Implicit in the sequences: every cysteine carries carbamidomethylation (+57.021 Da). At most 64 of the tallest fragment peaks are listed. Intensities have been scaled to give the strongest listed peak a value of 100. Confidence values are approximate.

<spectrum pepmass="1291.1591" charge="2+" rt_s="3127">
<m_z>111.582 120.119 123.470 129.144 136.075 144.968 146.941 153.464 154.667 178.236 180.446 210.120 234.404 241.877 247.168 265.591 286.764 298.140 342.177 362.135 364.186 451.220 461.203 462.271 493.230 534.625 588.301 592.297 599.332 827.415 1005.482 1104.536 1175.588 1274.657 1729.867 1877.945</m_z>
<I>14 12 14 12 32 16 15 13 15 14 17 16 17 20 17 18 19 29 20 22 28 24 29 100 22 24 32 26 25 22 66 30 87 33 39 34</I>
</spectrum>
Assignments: y_4 (462.271) | y_5 +H (599.332) | y_9 (1005.482) | y_11 +AV (1175.588) | y_11++ (588.301) | y_12 +V (1274.657) | y_16 (1729.867) | b_5 (592.297) | b_3-H2O (298.140) | b_4-H2O (461.203) | internal NNL (342.177) | internal SYL (364.186) | internal ESYL (493.230) | imm Y (136.075)
Proposed sequence: VESYLLFNNNLVAVMSSTHPFAK (confidence 90%)
Modified residues: none
Formula: C118H181N29O34S
Calculated mass: 2580.3046 Da
Matched intensity: 58%
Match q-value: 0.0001
Observed mass: 2580.304 Da
Residues the ladder does not order: V1-L5, L6-F7, N8-L11, A13-V14, M15-T18, P20-K23

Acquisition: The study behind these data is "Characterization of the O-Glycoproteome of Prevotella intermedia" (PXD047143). Derived from Prevotella intermedia ATCC 25611 = DSM 20706. Conditions of this sample: strain: ATCC 25611. The protein sample was treated with trypsin for digestion. The peptides were measured on Orbitrap Fusion Lumos.